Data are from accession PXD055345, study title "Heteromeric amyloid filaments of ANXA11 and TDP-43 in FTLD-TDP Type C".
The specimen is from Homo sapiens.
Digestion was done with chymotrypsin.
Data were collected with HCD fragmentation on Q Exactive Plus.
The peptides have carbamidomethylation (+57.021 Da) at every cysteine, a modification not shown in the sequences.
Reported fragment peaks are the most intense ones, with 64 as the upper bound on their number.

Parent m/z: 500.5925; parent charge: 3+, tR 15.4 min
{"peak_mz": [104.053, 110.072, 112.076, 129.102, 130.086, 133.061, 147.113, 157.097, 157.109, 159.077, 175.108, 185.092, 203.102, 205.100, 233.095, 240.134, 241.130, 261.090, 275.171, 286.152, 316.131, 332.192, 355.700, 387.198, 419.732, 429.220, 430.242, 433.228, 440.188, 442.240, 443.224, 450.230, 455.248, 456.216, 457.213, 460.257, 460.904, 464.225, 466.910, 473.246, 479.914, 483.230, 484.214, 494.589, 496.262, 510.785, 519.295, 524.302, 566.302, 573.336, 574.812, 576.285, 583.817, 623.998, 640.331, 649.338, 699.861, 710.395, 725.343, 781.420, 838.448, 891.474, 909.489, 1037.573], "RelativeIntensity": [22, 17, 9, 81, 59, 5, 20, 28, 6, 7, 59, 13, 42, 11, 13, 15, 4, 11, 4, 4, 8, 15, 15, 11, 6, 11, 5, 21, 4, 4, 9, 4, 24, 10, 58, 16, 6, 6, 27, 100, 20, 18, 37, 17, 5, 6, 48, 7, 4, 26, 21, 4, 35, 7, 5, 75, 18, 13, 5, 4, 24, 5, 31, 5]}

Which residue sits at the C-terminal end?
It is lysine (K).

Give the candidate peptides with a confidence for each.
1. TTMEKAGAHLQGGAK - 0.99

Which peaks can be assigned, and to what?
104.05 [imm. M]; 110.07 [imm. H]; 129.10 [y1-H2O]; 130.09 [y1-NH3]; 147.11 [y1]; 175.11 [a2]; 185.09 [b2-H2O]; 203.10 [b2]; 205.10 [internal TM-CO]; 233.10 [internal TM]; 261.09 [internal ME]; 275.17 [y3]; 316.13 [b3-H2O]; 332.19 [y4]; 355.70 [y7^2]; 419.73 [y9^2]; 433.23 [y13^3]; 443.22 [y5-NH3]; 455.25 [y10^2]; 464.23 [b9^2]; 466.91 [y14^3]; 494.59 [precursor-H2O^3]; 510.79 [y11-NH3^2]; 519.30 [y11^2]; 573.34 [y6]; 574.81 [y12-H2O^2]; 576.29 [b11-NH3^2]; 583.82 [y12^2]; 640.33 [y13-H2O^2]; 649.34 [y13^2]; 699.86 [y14^2]; 710.40 [y7]; 838.45 [y9]; 909.49 [y10]